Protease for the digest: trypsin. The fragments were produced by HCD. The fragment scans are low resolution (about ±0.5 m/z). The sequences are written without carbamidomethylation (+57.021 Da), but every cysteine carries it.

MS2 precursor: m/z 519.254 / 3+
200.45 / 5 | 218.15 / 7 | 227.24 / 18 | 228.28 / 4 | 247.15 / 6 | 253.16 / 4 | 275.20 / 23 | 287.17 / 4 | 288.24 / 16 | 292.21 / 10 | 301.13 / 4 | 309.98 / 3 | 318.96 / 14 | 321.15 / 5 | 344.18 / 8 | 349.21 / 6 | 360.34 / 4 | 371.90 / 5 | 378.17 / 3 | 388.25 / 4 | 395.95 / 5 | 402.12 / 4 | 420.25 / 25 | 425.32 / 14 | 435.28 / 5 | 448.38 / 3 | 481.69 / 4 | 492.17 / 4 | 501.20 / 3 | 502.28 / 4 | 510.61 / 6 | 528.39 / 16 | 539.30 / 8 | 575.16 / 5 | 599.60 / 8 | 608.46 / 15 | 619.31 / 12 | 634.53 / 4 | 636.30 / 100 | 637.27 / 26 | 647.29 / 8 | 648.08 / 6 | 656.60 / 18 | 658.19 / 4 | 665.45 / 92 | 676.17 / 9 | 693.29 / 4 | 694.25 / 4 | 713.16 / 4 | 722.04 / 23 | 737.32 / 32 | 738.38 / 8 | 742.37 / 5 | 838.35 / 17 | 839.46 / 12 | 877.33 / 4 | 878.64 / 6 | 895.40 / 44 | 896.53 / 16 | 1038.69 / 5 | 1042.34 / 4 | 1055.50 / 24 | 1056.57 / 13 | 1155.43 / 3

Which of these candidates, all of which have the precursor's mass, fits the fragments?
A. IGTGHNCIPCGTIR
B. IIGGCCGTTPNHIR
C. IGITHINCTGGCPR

B fits best. Matches (b and y ions) = 4 for A, 17 for B and 4 for C.

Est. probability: 99%
Fragment matches: 636.30 [y5], 665.45 [y12++], 895.40 [y8], 737.32 [y6], 637.27 [y5 isotope], 1055.50 [y9], 722.04 [y13++], 227.24 [b2], 838.35 [y7], 528.39 [y9++], 896.53 [y8 isotope], 288.24 [y2], 608.46 [y10++], 318.96 [y5++], 425.32 [y3], 1056.57 [y9 isotope], 619.31 [y5-NH3], 539.30 [y4], 738.38 [y6 isotope], 501.20 [b5], 448.38 [y8++]